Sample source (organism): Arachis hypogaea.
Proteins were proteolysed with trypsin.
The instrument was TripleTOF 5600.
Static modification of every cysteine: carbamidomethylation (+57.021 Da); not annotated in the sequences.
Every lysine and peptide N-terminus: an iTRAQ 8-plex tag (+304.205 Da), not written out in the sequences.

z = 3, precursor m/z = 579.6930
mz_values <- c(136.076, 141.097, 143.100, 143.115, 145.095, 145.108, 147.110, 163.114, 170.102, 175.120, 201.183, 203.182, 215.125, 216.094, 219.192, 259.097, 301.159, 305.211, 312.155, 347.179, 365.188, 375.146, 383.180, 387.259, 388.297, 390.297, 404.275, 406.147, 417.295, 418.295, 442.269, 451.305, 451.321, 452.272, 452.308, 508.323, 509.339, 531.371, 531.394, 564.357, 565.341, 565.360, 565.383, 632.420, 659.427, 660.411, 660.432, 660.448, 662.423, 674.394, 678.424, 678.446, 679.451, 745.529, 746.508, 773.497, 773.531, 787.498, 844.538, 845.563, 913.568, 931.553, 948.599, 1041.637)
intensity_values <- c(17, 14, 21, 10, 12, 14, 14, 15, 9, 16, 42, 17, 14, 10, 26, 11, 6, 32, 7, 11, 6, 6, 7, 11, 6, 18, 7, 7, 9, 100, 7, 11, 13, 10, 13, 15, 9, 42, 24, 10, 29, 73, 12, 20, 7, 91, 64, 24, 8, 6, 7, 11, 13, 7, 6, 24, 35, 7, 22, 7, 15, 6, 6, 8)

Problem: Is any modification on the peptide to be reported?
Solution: None.

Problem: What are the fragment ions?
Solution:
* 451.321 = y1 +K
* 565.360 = y3 +GG
* 678.446 = y4 +L
* 418.295 = b1 +I
* 531.371 = b2 +L
* 660.432 = b3 +E
* 773.497 = b4 +L
* 844.538 = b5 +A
* 913.568 = b6-H2O
* 1041.637 = b7-H2O
* 390.297 = a1
* 632.420 = a3
* 305.211 = whole tag

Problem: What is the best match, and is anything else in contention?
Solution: ILELASQLGGK (firm, 99%)

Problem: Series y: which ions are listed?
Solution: y1, y3 and y4.